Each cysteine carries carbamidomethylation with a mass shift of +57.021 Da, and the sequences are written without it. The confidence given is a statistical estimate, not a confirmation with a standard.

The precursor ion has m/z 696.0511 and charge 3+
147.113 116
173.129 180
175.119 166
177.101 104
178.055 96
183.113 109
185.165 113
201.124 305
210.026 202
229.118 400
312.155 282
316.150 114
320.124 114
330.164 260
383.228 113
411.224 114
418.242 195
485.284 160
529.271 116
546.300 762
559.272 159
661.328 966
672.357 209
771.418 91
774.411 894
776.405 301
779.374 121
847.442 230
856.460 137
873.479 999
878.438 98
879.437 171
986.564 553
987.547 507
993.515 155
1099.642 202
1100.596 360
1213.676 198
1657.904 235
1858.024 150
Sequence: IDTVLDSDKIIVLDQGSVR (0.99)
Mods: none
Precursor mass error: -0.1 ppm
Matched intensity: 66%
Bond coverage: 11 of 18
From protein: Bile pigment transporter 1 (BPT1, P14772)
Protein positions: 1514-1532
Neutral mass: 2085.131 Da
Peaks accounted for: y1 (175.12), a2 (201.12), b2 (229.12), b3-H2O (312.16), int DTV (316.15), b3 (330.16), b4-H2O (411.22), y4 (418.24), y5-NH3 (529.27), y5 (546.30), y6 (661.33), y7 (774.41), y8-NH3 (856.46), y8 (873.48), y9 (986.56), y10 (1099.64), b11 (1213.68), y15 (1657.90), y17 (1858.02)

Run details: The study covers Chlamydomonas reinhardtii and Saccharomyces cerevisiae. Conditions of this sample: material: cell lysate; medium: full medium with 2% glucose; extract: GFP-Trap co-immunoprecipitation, on-bead tryptic digest. Proteins were cut into peptides with trypsin. Instrument = Q Exactive HF. Processing: isotope clusters collapsed and converted to charge 1; other peaks left as measured.